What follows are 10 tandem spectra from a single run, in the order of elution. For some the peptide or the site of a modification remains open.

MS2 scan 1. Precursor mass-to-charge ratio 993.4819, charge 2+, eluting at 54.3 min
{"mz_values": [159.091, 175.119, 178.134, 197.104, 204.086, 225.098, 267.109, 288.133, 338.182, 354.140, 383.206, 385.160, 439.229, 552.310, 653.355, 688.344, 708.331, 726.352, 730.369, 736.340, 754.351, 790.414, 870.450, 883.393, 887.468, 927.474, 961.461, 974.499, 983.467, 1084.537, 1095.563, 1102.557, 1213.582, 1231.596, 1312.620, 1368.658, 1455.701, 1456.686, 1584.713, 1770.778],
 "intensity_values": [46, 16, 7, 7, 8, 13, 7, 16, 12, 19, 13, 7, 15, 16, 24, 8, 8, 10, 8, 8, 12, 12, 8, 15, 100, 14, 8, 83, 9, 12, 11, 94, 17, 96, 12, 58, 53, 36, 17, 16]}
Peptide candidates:
- ITWESHEQSPHTLTYR isolated at M+1 (confident)
Peak identities: y7 = 887.468; y10 = 1231.596; y9 = 1102.557; y8 = 974.499; y11 = 1368.658; y12 = 1455.701; Imm-W = 159.091; y5 = 653.355; int. ESH = 354.140; y10-H2O = 1213.582; y13 = 1584.713; y4 = 552.310; y1 = 175.119; y14 = 1770.778; int. TW = 288.133; y3 = 439.229; b7 = 883.393; b3-H2O = 383.206; int. SH = 225.098; b6 = 754.351; y9-H2O = 1084.537; y6 = 790.414; y2 = 338.182; a6 = 726.352; b6-H2O = 736.340; y7-NH3 = 870.450; int. HE = 267.109; int. SH-CO = 197.104

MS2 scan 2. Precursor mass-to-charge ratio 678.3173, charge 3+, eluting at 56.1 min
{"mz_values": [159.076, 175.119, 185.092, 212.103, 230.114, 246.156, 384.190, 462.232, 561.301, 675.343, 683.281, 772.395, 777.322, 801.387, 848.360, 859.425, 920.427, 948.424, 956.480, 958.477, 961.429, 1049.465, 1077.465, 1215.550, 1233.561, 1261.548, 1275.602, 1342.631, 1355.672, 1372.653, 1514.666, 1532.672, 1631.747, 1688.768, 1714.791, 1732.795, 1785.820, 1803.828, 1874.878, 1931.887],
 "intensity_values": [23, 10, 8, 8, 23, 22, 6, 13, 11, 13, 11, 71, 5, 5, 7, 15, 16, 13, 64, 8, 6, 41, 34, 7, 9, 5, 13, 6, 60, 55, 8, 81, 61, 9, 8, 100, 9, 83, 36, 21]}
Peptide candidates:
- TGAATVC(cam)PPAEPSPNVSEAR with a sodium ion in place of a proton (+21.982 Da); the site is not settled (fairly confident)
Peak identities: y16 = 1732.795; y17 = 1803.828; y14 = 1532.672; y7 = 772.395; y9 = 956.480; y15 = 1631.747; y13 = 1372.653; a11 = 1049.465; y18 = 1874.878; b11 = 1077.465; b2 = 159.076; b3 = 230.114; y2 = 246.156; y19 = 1931.887; y8 = 859.425; y6 = 675.343; y12 = 1275.602; y4 = 462.232; y5 = 561.301; y1 = 175.119; a13 = 1233.561; y17-H2O = 1785.820; y14-H2O = 1514.666; y16-H2O = 1714.791; int. PS = 185.092; b3-H2O = 212.103; b5-H2O = 384.190; b13 = 1261.548

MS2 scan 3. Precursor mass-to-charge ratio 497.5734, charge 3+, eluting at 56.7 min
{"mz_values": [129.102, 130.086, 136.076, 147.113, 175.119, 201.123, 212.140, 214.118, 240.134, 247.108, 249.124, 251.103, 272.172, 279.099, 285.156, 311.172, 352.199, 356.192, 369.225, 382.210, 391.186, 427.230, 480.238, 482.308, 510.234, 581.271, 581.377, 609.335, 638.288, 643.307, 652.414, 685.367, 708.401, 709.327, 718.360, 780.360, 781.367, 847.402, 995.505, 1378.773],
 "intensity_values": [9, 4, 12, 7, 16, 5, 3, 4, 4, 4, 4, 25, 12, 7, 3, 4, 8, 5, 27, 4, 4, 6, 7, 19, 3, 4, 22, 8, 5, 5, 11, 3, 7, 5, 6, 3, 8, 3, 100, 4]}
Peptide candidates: no peptide assigned

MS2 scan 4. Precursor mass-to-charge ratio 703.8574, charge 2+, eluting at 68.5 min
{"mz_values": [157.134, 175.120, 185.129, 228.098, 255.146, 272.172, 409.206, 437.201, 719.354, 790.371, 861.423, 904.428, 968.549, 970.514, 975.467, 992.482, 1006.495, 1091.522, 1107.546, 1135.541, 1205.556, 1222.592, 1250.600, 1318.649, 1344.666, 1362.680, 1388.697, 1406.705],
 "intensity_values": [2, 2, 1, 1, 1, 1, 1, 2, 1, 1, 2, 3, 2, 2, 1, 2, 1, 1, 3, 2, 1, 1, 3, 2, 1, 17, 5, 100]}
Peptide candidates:
- ALTEAPANLMTPR plus a sodium ion in place of a proton (+21.982 Da), site not determined (tentative)
Peak identities: prec = 1406.705; a11 = 1107.546; y12-NH3 = 1318.649; y9 = 970.514; b11 = 1135.541; a2 = 157.134; b4 = 437.201; y1 = 175.120; y2-NH3 = 255.146; b2 = 185.129; y2 = 272.172; y11-NH3 = 1205.556; y11 = 1222.592; b8 = 790.371; a4 = 409.206

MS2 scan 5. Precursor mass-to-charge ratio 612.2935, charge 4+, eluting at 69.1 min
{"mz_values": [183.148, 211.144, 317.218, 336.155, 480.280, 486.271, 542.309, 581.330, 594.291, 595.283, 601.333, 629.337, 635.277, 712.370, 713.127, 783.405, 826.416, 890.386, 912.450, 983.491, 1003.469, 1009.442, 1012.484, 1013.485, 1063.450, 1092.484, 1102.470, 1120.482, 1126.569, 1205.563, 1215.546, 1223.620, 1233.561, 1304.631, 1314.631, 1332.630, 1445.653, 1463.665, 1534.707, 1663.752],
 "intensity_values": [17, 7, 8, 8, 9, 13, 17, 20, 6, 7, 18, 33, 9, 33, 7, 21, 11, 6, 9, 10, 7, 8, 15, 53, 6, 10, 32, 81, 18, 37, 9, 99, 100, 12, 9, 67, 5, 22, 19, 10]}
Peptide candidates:
- (cam)-TEHTQNHSQIVMAEAMTYAVK (doubtful)
- TEHTQNH(cam)SQIVMAEAMTYAVK (doubtful)
- TEH(cam)TQNHSQIVMAEAMTYAVK (doubtful)
The site of the modification is ambiguous.
Peak identities, taking the likeliest candidate: b10 = 1233.561; b9 = 1120.482; b11 = 1332.630; a10 = 1205.563; y6 = 712.370; b9-H2O = 1102.470; b12 = 1463.665; y7 = 783.405; y5 = 581.330; b13 = 1534.707; a11 = 1304.631; y9 = 983.491; b19-NH3^2 = 1092.484; b14 = 1663.752; b10-H2O = 1215.546; y4 = 480.280; y8 = 912.450; int. TYA = 336.155; y3 = 317.218; b12-H2O = 1445.653

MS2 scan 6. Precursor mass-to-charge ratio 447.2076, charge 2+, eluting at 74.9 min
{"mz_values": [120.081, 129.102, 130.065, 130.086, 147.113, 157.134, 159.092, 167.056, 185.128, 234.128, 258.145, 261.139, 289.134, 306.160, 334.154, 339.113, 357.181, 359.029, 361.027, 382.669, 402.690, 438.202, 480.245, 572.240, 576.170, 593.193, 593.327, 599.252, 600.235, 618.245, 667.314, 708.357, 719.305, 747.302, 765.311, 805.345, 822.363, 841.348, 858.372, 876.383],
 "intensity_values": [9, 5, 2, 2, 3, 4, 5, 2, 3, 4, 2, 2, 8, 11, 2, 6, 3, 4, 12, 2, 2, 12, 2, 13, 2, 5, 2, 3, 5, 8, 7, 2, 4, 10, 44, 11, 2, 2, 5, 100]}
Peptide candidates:
- ALVDYFK plus a calcium ion in place of two protons (+37.947 Da), site not determined (fairly confident)
Peak identities: a5 = 572.240; prec-H2O^2 = 438.202; y6-NH3 = 805.345; b6 = 747.302; Imm-F = 120.081; y1-H2O = 129.102; b5 = 600.235; y4-NH3 = 593.193; a2 = 157.134; a6 = 719.305; y1 = 147.113; b2 = 185.128; y1-NH3 = 130.086; y6 = 822.363

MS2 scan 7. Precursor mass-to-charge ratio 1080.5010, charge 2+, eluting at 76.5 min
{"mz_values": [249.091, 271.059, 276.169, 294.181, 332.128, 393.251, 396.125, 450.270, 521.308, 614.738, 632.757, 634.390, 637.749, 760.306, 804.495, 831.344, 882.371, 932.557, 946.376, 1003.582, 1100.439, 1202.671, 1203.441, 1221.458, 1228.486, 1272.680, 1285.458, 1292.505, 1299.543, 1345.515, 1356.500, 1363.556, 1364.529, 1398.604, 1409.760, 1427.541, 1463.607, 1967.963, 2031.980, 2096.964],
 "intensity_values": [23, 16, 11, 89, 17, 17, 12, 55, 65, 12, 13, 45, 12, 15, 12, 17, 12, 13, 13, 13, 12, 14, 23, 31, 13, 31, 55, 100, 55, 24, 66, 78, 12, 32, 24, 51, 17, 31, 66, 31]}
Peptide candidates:
- TMM(diox)YQHADM(ox)AGAAVIAGVFK (leaning)
- TM(diox)MYQHADM(ox)AGAAVIAGVFK (doubtful)
The site of the modification is ambiguous.
Peak identities, taking the likeliest candidate: b12-CH4SO = 1292.505; y2 = 294.181; b12 = 1356.500; y5 = 521.308; y4 = 450.270; b11 = 1285.458; b13 = 1427.541; y6 = 634.390; b11-CH4SO = 1221.458; y15-CH4SO = 1409.760; y3 = 393.251; y11 = 1003.582; y10 = 932.557; b3 = 396.125; y8 = 804.495; y2-H2O = 276.169

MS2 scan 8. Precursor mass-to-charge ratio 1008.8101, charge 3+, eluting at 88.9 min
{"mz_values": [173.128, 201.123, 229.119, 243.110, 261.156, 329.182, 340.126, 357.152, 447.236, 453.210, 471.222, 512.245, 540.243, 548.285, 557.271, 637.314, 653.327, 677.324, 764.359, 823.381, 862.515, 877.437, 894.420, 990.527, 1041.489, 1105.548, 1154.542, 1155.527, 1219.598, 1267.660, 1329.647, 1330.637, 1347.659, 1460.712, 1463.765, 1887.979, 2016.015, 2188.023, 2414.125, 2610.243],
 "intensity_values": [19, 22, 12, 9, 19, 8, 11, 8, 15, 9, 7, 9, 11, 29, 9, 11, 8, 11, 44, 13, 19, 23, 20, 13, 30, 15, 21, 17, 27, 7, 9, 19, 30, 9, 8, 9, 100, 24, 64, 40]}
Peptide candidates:
- DLADPVPEPC(cam)QSETPVLLFAGEHTSHR, carrying a sodium ion in place of a proton (+21.982 Da) at an undetermined site (tentative)
Peak identities: y21 = 2414.125; y23 = 2610.243; y9 = 1041.489; y19 = 2188.023; a2 = 201.123; y8 = 894.420; y7 = 823.381; b2 = 229.119; y5 = 637.314; y11 = 1267.660

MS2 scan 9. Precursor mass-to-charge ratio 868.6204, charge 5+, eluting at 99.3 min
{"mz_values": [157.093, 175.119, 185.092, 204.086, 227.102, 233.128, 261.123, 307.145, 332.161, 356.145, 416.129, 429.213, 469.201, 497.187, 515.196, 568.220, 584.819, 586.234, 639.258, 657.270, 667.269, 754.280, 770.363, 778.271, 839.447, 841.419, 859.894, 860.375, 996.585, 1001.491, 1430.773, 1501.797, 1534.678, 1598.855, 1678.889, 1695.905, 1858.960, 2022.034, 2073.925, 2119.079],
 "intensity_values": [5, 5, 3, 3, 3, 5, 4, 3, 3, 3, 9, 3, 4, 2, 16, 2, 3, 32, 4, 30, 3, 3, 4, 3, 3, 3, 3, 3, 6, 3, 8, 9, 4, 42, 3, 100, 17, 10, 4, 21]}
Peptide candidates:
- SPPPAYISKPFEEC(cam)DPEEFPYC(cam)PPAYVGDVVERPGIAR isolated at M+3 (fairly confident)
Peak identities: y16 = 1695.905; y15 = 1598.855; y14 = 1501.797; y13 = 1430.773; y9 = 996.585; int. PY-CO = 233.128; y1 = 175.119; int. PY = 261.123; b18 = 2073.925; int. PE = 227.102; y16-NH3 = 1678.889; y18-NH3^2 = 1001.491; b2 = 185.092; b15^2 = 859.894; int. PFEEC(cam)D = 778.271; int. PEE = 356.145; y11^2 = 584.819; int. PPAY = 429.213; int. PAY = 332.161; y16-H2O^2 = 839.447; int. FPYC(cam) = 568.220

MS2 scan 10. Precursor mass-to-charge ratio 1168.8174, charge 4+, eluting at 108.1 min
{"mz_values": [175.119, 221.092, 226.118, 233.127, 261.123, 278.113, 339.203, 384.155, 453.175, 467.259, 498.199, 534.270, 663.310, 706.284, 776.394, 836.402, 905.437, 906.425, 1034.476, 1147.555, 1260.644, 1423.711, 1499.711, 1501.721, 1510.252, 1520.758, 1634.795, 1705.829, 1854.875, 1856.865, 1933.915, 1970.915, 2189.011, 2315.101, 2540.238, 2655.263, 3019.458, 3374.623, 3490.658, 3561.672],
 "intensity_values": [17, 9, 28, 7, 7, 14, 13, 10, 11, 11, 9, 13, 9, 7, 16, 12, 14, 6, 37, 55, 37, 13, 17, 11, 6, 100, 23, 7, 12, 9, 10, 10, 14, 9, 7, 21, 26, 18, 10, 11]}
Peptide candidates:
- YGYNPQLQFAN(deam)GEAVPARPHNYHINNANPYLLEELEMLDR (tentative)
- YGYNPQLQFANGEAVPARPHNYHINNANPYLLEELEMLDR isolated at M+1 (tentative)
Peak identities, taking the likeliest candidate: y12 = 1520.758; y9 = 1147.555; y10 = 1260.644; y8 = 1034.476; int. PQ = 226.118; y25 = 3019.458; y13 = 1634.795; y1 = 175.119; y6 = 776.394; y7 = 905.437; int. YN = 278.113; y4 = 534.270; int. PQL = 339.203; y11 = 1423.711; b7 = 836.402; y32^2 = 1854.875; y25-NH3^2 = 1501.721; int. PQLQ = 467.259; y31 = 3561.672; y16 = 1933.915; b3 = 384.155; y30 = 3490.658; b4 = 498.199; y5 = 663.310; b2 = 221.092; int. PY = 261.123; b6-NH3 = 706.284; int. PY-CO = 233.127; y14 = 1705.829; y25^2 = 1510.252

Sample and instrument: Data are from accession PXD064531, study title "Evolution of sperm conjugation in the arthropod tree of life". The sample: organism: Cuerna striata; material: spermatostyles (pooled from several males); extract: SDS-PAGE gel slice, in-gel tryptic digest; fraction: gel slice 2. Proteins were digested with trypsin. MS instrument: Orbitrap Fusion Lumos.